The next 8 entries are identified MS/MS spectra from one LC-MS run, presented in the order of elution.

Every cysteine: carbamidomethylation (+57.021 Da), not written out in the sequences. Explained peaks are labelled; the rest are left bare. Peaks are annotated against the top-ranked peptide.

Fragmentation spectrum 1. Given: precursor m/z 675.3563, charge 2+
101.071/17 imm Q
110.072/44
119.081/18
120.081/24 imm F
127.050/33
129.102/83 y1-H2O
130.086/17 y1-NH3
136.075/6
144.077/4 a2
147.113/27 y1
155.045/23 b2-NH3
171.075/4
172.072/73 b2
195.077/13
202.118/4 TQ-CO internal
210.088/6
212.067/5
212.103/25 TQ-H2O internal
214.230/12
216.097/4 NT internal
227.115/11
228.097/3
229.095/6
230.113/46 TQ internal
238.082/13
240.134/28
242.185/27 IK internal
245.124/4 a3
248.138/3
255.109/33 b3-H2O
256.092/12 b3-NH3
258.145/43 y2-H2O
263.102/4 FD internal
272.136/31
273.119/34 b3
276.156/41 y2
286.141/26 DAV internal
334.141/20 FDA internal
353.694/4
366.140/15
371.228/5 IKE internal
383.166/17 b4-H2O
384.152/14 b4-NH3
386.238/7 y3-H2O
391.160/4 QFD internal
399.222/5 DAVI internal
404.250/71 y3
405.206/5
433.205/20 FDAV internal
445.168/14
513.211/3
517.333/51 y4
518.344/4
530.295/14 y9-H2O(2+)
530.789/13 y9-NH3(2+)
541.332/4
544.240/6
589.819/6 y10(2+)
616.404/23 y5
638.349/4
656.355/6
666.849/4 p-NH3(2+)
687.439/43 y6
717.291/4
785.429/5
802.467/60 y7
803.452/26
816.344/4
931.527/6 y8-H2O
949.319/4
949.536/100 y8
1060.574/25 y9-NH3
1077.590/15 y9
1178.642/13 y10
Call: GNTQFDAVIKEK - 0.99

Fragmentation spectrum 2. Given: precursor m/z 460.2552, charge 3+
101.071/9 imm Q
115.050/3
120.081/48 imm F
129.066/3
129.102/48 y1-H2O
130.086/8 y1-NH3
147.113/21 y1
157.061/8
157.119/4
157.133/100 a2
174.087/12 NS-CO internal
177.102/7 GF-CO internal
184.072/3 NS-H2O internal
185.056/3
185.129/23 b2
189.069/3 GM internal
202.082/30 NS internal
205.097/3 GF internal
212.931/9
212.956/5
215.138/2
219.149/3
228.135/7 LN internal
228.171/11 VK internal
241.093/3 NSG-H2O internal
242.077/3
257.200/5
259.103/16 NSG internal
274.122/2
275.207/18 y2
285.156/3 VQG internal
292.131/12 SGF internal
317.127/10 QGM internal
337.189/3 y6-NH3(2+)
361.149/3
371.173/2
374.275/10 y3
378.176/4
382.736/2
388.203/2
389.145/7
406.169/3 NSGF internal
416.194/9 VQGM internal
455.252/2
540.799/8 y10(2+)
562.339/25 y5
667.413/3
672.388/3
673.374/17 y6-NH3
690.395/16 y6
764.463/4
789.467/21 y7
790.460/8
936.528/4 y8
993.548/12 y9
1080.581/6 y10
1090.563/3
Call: ALNSGFVQGMVKK - 0.99

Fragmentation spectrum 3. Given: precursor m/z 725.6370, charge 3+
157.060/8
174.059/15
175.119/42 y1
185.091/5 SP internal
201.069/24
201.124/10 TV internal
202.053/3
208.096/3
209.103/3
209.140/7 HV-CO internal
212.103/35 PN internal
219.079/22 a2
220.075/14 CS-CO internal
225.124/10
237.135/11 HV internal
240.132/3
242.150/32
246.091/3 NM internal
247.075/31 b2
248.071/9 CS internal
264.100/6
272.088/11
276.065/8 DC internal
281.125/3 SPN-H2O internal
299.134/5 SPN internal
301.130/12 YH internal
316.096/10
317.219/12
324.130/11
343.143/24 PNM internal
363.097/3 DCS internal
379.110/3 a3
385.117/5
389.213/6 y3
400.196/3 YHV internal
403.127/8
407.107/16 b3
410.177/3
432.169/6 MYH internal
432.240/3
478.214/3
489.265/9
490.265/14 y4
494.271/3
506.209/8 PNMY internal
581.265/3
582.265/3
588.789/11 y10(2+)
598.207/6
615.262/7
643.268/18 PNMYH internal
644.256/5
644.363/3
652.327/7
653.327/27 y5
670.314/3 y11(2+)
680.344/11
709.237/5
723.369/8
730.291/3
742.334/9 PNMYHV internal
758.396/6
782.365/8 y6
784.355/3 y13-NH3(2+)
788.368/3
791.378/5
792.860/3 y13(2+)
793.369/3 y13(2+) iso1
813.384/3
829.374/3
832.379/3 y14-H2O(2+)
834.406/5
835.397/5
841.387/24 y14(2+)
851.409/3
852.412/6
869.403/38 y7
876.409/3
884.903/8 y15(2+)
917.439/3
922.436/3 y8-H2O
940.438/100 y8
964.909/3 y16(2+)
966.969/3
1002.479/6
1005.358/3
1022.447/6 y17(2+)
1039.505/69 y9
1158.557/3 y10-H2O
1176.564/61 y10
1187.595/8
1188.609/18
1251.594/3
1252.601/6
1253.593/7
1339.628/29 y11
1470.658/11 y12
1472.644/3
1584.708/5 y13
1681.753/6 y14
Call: MDCSPNMYHVASEYTVDR - 0.99
Probably co-isolated: IQVGTVHADPGM[Oxidation]VQAYGDGLK (3+, m/z 724.70): 242.150 is b2, 317.219 is y3, 489.265 is y5, 652.327 is y6, 723.369 is y7

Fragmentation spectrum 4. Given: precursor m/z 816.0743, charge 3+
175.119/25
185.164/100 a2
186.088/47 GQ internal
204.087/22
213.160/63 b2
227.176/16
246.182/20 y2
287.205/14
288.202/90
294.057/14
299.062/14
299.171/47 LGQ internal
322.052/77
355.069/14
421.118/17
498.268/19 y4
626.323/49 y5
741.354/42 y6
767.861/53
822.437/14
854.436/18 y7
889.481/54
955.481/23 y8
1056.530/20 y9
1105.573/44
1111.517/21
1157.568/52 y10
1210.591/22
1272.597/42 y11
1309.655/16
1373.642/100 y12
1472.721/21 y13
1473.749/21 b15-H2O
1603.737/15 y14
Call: VLGQLSSGTMVTDTTTLDQHDVK - 0.99

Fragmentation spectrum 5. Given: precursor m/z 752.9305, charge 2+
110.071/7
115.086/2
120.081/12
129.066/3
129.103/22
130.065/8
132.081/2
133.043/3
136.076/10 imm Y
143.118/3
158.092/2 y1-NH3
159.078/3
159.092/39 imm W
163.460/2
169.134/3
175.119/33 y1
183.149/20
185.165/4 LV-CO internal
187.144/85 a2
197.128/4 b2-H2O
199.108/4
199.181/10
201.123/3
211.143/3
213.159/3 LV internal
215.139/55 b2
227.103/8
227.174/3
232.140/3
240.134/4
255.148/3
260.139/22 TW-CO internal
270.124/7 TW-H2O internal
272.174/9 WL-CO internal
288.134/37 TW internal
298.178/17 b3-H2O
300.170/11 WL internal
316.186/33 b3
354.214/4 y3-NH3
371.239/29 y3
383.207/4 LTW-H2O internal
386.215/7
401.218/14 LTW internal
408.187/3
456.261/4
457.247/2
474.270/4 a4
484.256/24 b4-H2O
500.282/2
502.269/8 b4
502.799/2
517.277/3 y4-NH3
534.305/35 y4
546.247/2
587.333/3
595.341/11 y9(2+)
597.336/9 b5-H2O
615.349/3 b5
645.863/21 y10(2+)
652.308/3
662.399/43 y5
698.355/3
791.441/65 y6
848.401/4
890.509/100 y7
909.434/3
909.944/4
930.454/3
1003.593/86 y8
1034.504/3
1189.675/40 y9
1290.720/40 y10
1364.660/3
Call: TLTWLVEKYPVR - 0.99

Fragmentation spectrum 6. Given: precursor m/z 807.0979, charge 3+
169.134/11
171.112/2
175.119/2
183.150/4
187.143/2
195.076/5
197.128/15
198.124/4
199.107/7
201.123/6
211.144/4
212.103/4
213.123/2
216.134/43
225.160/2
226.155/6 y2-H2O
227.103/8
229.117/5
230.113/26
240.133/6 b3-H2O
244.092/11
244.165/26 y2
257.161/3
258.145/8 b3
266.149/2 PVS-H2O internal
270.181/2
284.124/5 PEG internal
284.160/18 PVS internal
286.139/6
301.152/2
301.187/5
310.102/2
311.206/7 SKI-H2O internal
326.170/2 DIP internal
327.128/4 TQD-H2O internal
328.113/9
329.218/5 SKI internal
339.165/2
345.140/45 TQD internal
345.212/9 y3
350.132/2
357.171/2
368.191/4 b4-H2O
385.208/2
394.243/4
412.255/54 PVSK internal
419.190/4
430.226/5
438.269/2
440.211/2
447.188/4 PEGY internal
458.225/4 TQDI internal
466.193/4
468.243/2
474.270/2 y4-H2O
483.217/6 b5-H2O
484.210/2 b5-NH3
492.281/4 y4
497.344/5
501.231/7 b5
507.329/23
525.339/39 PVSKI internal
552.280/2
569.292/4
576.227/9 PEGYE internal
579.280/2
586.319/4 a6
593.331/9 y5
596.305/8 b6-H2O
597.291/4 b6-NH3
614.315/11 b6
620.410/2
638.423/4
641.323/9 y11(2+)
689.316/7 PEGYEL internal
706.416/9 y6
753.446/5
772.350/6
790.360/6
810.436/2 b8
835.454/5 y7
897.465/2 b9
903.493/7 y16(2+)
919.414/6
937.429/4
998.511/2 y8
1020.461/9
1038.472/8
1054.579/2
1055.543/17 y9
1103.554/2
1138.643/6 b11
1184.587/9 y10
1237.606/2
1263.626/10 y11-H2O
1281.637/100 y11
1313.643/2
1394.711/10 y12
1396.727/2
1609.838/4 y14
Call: GVTQDIPVSKIPEGYELTFTPK - 0.99

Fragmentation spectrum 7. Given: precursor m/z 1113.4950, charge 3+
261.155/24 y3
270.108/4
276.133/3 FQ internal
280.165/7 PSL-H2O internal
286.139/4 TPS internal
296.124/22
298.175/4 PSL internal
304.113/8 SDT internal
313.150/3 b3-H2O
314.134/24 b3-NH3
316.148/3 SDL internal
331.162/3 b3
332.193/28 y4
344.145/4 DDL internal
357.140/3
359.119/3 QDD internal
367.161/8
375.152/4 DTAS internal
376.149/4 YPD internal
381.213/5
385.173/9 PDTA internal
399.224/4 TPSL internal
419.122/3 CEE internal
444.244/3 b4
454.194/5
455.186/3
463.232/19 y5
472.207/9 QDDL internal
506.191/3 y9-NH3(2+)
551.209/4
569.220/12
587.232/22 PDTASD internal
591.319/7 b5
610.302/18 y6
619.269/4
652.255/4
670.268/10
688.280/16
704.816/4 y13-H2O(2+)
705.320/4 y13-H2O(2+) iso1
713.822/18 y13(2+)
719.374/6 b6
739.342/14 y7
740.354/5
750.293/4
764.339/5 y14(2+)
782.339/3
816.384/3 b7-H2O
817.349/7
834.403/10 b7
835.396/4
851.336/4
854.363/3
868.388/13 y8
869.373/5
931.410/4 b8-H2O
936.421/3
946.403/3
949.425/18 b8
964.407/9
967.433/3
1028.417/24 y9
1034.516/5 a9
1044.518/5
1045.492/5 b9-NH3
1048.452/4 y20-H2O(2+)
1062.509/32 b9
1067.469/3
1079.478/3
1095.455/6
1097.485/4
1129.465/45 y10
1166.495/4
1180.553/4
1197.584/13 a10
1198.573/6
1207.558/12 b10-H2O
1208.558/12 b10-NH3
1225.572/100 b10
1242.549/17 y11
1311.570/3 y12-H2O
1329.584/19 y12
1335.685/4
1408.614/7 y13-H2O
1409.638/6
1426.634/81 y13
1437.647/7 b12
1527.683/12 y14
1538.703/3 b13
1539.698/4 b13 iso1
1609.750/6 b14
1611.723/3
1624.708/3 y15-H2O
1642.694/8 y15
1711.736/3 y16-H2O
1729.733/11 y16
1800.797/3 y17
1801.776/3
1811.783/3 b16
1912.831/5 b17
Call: KSDLFQDDLYPDTASDTPSLTCEEFMAGGK - 0.99

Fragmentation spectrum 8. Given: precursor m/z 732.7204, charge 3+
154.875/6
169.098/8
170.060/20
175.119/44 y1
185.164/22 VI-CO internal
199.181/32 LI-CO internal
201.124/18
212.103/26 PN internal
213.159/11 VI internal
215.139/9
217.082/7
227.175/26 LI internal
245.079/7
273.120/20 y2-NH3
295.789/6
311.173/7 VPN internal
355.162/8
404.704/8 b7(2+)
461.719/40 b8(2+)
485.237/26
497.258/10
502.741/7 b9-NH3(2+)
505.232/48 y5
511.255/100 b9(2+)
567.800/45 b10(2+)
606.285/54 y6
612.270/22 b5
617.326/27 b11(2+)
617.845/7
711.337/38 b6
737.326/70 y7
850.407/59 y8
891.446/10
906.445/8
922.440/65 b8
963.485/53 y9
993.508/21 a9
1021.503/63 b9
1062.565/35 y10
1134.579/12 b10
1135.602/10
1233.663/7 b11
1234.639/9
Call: QDRPDVPNVIVLIMTGASDR - 0.99

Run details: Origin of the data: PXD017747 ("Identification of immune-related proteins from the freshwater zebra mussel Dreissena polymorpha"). The biological source of the sample is Dreissena polymorpha. Proteins were digested with trypsin. The peptides were measured on Q Exactive HF.